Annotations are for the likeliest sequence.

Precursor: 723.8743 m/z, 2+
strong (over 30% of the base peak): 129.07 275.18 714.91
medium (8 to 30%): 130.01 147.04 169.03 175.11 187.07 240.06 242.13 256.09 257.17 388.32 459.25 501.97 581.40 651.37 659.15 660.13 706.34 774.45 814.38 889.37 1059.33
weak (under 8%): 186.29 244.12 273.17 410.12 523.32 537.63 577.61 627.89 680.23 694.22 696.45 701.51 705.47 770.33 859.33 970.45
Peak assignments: 129.07 -> y1-H2O, 714.91 -> p-H2O++, 275.18 -> y2, 147.04 -> y1, 889.37 -> y8, 581.40 -> y10++, 187.07 -> b2, 659.15 -> y6 or y12++, 388.32 -> y3, 774.45 -> y7, 257.17 -> y2-H2O, 1059.33 -> b10, 169.03 -> b2-H2O, 459.25 -> y4, 770.33 -> b7-H2O, 970.45 -> b9-H2O, 537.63 -> y9++, 859.33 -> b8
Best hit: EGVSK[Carbamidomethyl]DDAEALKK
ID confidence: highly likely
Other candidates: none close
Molecular formula: C60H103N17O24 | Calculated mass: 1445.7362 Da | Error: -1.5 ppm | Intensity explained: 65% | Bonds covered: 10 of 12 | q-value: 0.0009 | Stretches of unproven order: E1-G2, D7-A8

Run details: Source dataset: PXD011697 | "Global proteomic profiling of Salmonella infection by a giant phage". The material is from Salmonella phage SPN3US. Sample details: material: cells; medium: M9CA medium with glucose. The peptides result from digestion with trypsin. Note that the instrument was Orbitrap Fusion Lumos. Expect fragment mass errors of up to 0.5 m/z.